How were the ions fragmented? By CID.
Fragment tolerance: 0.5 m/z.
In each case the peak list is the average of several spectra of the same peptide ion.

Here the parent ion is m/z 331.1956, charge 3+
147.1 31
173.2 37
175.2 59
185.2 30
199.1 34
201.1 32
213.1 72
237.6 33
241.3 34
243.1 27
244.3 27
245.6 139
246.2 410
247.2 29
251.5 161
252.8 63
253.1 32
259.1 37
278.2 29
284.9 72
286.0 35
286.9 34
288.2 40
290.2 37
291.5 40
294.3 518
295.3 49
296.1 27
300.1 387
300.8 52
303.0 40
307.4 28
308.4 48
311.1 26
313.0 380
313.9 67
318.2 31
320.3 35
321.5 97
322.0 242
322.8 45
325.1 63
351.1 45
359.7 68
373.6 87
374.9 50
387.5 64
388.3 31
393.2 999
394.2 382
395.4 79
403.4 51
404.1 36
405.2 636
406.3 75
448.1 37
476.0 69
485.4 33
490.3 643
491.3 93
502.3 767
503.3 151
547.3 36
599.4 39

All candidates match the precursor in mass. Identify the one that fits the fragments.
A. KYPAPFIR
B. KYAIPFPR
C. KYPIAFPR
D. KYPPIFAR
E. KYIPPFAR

KYIPPFAR, candidate E. Matched b and y ions stand at 3 for A, 5 for B, 7 for C, 7 for D and 13 for E.

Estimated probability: 0.99
Peak assignments: 175.2 (y_1); 245.6 (y_4++); 246.2 (y_2); 251.5 (b_4++); 294.3 (y_5++); 300.1 (b_5++); 373.6 (b_6++); 393.2 (y_3); 405.2 (b_3); 406.3 (b_3 iso1); 490.3 (y_4); 491.3 (y_4 iso1); 502.3 (b_4); 503.3 (b_4 iso1); 599.4 (b_5)